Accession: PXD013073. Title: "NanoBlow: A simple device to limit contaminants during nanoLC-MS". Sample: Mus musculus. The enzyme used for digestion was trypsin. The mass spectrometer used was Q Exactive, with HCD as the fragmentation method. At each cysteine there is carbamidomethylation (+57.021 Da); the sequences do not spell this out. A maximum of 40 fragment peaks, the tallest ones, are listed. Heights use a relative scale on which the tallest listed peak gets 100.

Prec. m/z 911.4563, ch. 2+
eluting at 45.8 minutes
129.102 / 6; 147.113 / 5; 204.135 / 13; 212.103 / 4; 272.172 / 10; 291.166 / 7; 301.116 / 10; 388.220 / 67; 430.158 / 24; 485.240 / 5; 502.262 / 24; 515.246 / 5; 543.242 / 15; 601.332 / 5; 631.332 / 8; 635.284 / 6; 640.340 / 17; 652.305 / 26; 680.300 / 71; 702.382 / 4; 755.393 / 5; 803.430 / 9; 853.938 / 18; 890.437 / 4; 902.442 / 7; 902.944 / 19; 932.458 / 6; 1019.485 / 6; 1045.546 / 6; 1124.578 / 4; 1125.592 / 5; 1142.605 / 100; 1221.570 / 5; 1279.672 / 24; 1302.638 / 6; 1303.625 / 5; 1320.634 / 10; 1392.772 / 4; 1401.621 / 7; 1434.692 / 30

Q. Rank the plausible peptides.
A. DGQELHPLETTVNPSGK [high]

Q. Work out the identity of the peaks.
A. 129.102 = y1-H2O; 147.113 = y1; 204.135 = y2; 212.103 = internal NP; 291.166 = y3; 301.116 = b3; 388.220 = y4; 430.158 = b4; 485.240 = y5-NH3; 502.262 = y5; 515.246 = a5; 543.242 = b5; 601.332 = y6; 631.332 = y12-H2O^2+; 640.340 = y12^2+; 652.305 = b12-NH3^2+; 680.300 = b6; 702.382 = y7; 803.430 = y8; 853.938 = y16^2+; 890.437 = b8; 902.442 = parent-H2O^2+; 902.944 = parent-NH3^2+; 932.458 = y9; 1019.485 = b9; 1045.546 = y10; 1124.578 = y11-H2O; 1125.592 = y11-NH3; 1142.605 = y11; 1221.570 = b11; 1279.672 = y12; 1302.638 = b12-H2O; 1303.625 = b12-NH3; 1320.634 = b12; 1392.772 = y13; 1434.692 = b13

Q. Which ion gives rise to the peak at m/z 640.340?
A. What appears at m/z 640.340 is y12^2+, namely the last 12 residues (HPLETTVNPSGK), charge 2+.